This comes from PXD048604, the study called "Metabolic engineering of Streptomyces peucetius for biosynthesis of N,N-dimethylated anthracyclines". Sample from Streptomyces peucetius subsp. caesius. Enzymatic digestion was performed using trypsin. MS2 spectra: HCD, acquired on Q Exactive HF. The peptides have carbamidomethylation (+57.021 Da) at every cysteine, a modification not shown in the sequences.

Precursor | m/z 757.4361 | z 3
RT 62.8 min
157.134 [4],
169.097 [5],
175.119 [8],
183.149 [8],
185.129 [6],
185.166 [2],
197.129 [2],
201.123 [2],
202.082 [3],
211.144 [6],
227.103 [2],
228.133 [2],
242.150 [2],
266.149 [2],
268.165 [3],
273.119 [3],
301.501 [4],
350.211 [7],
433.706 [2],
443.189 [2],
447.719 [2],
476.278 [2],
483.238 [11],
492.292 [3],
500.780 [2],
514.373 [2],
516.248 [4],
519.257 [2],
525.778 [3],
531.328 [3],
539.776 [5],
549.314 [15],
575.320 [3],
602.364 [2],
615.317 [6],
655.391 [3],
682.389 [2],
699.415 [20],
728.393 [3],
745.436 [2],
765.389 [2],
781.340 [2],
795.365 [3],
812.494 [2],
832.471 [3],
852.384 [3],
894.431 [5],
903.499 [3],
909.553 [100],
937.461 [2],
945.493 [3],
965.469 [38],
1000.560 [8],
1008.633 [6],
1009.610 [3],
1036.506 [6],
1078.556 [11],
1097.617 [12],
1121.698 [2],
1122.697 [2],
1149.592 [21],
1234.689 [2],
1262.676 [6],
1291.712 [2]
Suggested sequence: IAVAHTGDEAIALVPLPAVSLGR
Reliability: 0.99
Also possible: none in contention
Modifications: none
Theoretical neutral mass: 2269.2794 Da
Error: +3.1 ppm
Explained intensity: 69%
Cleavages seen: 14 of 22
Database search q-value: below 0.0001
Precursor neutral mass: 2269.286 Da
Residues the ladder does not order: I1-A2, V3-H5, T6-D8, V19-G22
Peak assignments:
157.134 [4] (a_2+),
169.097 [5] (int. PA),
175.119 [8] (y_1+),
183.149 [8] (int. PL-CO),
185.129 [6] (b_2+),
185.166 [2] (unknown),
197.129 [2] (int. VP),
201.123 [2] (int. SL),
202.082 [3] (unknown),
211.144 [6] (int. PL),
227.103 [2] (unknown),
228.133 [2] (unknown),
242.150 [2] (int. AVA),
266.149 [2] (unknown),
268.165 [3] (int. PAV),
273.119 [3] (unknown),
301.501 [4] (unknown),
350.211 [7] (y_7++),
433.706 [2] (unknown),
443.189 [2] (unknown),
447.719 [2] (b_9++),
476.278 [2] (unknown),
483.238 [11] (b_10++),
492.292 [3] (b_5+),
500.780 [2] (unknown),
514.373 [2] (unknown),
516.248 [4] (unknown),
519.257 [2] (unknown),
525.778 [3] (unknown),
531.328 [3] (y_5+),
539.776 [5] (b_11++),
549.314 [15] (unknown),
575.320 [3] (unknown),
602.364 [2] (y_6+),
615.317 [6] (unknown),
655.391 [3] (unknown),
682.389 [2] (y_7-NH3+),
699.415 [20] (y_7+),
728.393 [3] (unknown),
745.436 [2] (unknown),
765.389 [2] (b_8+),
781.340 [2] (unknown),
795.365 [3] (unknown),
812.494 [2] (y_8+),
832.471 [3] (unknown),
852.384 [3] (unknown),
894.431 [5] (b_9+),
903.499 [3] (unknown),
909.553 [100] (y_9+),
937.461 [2] (unknown),
945.493 [3] (unknown),
965.469 [38] (b_10+),
1000.560 [8] (unknown),
1008.633 [6] (unknown),
1009.610 [3] (unknown),
1036.506 [6] (unknown),
1078.556 [11] (b_11+),
1097.617 [12] (unknown),
1121.698 [2] (y_11+),
1122.697 [2] (y_11+ iso1),
1149.592 [21] (b_12+),
1234.689 [2] (unknown),
1262.676 [6] (b_13+),
1291.712 [2] (unknown)